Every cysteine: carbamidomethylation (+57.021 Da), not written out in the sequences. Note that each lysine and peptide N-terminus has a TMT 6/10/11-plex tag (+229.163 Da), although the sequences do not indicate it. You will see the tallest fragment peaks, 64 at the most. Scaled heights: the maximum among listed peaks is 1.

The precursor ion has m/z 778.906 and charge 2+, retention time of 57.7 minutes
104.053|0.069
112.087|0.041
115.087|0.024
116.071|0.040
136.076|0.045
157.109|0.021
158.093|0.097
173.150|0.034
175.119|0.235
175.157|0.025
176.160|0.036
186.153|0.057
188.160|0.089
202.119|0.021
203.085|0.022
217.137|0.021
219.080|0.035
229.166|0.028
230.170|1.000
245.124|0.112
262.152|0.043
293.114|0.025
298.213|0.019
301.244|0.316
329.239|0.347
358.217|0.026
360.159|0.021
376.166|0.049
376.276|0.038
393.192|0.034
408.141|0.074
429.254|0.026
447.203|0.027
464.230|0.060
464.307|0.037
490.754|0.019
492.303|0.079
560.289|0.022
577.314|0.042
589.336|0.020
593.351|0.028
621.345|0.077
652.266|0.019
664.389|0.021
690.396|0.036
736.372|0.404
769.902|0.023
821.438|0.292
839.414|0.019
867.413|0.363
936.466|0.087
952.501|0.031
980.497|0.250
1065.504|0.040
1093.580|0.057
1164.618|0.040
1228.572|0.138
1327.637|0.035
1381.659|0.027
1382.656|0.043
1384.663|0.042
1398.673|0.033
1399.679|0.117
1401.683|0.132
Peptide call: VYEDMILAMSR (near certain, 99%)
Monoisotopic mass: 1555.7941 Da
From protein: Myomesin 2 (Myom2, Q14BI5)
Protein positions: 1219-1229
Taxon: Mus musculus
Measured neutral mass: 1555.797 Da
Matched peaks: imm M at 104.053; imm R-NH3 at 112.087; imm Y at 136.076; y(1)-H2O at 157.109; y(1)-NH3 at 158.093; y(1) at 175.119; AM internal at 203.085; MS internal at 219.080; whole tag at 230.170; y(2)-NH3 at 245.124; y(2) at 262.152; YE internal at 293.114; ILA internal at 298.213; a(1) at 301.244; b(1) at 329.239; MIL internal at 358.217; DMI internal at 360.159; y(3)-NH3 at 376.166; y(3) at 393.192; YED internal at 408.141; MILA internal at 429.254; y(4)-NH3 at 447.203; y(4) at 464.230; a(2) at 464.307; b(2) at 492.303; y(5)-NH3 at 560.289; y(5) at 577.314; a(3) at 593.351; b(3) at 621.345; y(6) at 690.396; b(4) at 736.372; prec-H2O++ at 769.902; y(7) at 821.438; a(5) at 839.414; b(5) at 867.413; y(8) at 936.466; a(6) at 952.501; b(6) at 980.497; y(9) at 1065.504; b(7) at 1093.580; b(8) at 1164.618; y(10) at 1228.572

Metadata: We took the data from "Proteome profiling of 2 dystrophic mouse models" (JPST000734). Species sampled: Mus musculus. Digestion of the proteins employed trypsin. Instrument = Q Exactive; fragmentation = HCD.